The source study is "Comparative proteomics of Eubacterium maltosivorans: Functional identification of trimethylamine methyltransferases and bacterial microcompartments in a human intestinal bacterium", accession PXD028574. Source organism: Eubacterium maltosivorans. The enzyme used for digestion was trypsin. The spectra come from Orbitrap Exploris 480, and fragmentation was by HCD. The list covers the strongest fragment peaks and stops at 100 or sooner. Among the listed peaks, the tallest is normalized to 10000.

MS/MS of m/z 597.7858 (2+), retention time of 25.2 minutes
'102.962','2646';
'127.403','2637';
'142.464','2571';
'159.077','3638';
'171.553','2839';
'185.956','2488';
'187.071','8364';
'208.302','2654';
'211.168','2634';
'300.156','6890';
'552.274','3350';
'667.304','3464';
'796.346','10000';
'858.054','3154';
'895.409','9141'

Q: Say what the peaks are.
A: 552.274 y4; 667.304 y5 +D; 796.346 y6 +E; 895.409 y7 +V; 187.071 b2 +DA; 300.156 b3 +L; 159.077 a2

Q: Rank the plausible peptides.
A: DALVEDYNQK, 99%

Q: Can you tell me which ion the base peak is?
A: m/z 796.346 is assigned as y6, that is, the last 6 residues (EDYNQK), charge 1+.

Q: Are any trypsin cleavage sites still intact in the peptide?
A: None.

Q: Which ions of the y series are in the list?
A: y4, y5, y6 and y7.